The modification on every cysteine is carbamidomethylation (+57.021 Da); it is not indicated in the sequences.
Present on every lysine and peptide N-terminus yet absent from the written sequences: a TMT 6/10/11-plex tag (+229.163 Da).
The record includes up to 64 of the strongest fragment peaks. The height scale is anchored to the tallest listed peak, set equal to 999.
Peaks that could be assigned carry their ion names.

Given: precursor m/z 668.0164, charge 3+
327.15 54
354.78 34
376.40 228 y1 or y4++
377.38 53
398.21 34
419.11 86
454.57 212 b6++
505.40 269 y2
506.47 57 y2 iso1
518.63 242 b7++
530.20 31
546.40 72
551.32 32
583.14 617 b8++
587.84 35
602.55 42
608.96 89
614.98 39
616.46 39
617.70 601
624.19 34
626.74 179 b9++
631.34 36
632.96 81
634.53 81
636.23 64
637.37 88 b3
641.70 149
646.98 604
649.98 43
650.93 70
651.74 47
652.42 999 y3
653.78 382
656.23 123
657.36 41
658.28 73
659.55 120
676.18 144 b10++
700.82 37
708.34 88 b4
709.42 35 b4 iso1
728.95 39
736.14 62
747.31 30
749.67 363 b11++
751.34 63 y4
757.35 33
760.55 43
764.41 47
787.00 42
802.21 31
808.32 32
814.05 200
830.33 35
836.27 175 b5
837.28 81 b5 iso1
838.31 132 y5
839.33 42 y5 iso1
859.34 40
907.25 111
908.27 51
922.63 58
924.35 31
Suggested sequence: M(+15.99)M(+15.99)LAQAQESVFEK - 0.99
Modifications: oxidation on M1 and oxidation on M2
Molecular formula: C81[13C]8H146N18[15N]2O27S2
Explained intensity: 49%
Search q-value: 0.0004
Species: Homo sapiens
Precursor neutral mass: 2001.027 Da
Residues whose order the peaks leave open: M1-L3, E12-K13

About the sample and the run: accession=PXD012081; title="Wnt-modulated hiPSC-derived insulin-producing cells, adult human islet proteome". Species sampled: Homo sapiens. Sample details: run type: fraction series; material: hiPSC-derived pancreatic endocrine cells and adult pancreatic islets (mixed in TMT pool); extract: basic pH reversed-phase peptide fraction. Digestion of the proteins employed trypsin. The instrument was Orbitrap Fusion, and the fragmentation method was CID. Fragment masses are of low resolution, good to about 0.5 m/z.